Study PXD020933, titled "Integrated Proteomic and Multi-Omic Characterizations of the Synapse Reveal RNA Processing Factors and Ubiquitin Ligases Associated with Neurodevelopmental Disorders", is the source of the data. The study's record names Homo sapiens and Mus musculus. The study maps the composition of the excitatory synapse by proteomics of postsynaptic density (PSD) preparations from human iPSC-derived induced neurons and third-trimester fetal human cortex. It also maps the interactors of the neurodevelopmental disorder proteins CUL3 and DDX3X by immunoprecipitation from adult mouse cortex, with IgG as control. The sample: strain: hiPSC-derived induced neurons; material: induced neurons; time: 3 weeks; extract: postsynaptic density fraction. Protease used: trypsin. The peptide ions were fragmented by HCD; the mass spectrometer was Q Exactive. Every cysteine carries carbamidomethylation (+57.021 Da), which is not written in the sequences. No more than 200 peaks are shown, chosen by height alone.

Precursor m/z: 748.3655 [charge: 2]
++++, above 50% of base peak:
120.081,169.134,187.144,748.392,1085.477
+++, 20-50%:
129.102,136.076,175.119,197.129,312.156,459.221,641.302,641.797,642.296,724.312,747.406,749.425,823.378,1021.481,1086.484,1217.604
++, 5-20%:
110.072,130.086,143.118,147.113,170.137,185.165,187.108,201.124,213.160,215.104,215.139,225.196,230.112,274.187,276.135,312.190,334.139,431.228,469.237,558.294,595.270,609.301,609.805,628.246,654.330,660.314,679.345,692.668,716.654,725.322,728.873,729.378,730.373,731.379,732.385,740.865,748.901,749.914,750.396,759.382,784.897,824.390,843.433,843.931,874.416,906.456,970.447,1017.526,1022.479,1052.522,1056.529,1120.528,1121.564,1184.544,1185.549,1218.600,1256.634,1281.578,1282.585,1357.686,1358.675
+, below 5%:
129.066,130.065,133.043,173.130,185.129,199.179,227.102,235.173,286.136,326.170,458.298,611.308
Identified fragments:
175.119 → y1+ +R
595.270 → y4+ +CLM(ox)
724.312 → y5+ +E
823.378 → y6+ +V
970.447 → y7+ +F
1085.477 → y8+ +D
1184.544 → y9+ +V
641.302 → y10++ +P
215.139 → b2+ +TL
312.190 → b3+ +P
660.314 → y5-CH4SO+
759.382 → y6-CH4SO+
906.456 → y7-CH4SO+
1021.481 → y8-CH4SO+
1217.604 → y10-CH4SO+
609.301 → y10-CH4SO++
197.129 → b2-H2O+
187.144 → a2+
187.108 → int(VD-CO)
215.104 → int(VD)
312.156 → int(PVD)
459.221 → int(PVDF)
558.294 → int(PVDFV)
120.081 → immonium F
133.043 → immonium C(cam)
609.805 → y10-CH4SO++ 13C
725.322 → y5+ 13C
1022.479 → y8-CH4SO+ 13C
1086.484 → y8+ 13C
1185.549 → y9+ 13C
1218.600 → y10-CH4SO+ 13C
Possible peptides:
- TLPVDFVECLM(ox)R [90%]
Modifications: oxidation on M11
Elemental formula: C65H106N16O20S2
Bond coverage: 8 of 11
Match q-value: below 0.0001
Observed mass: 1494.716 Da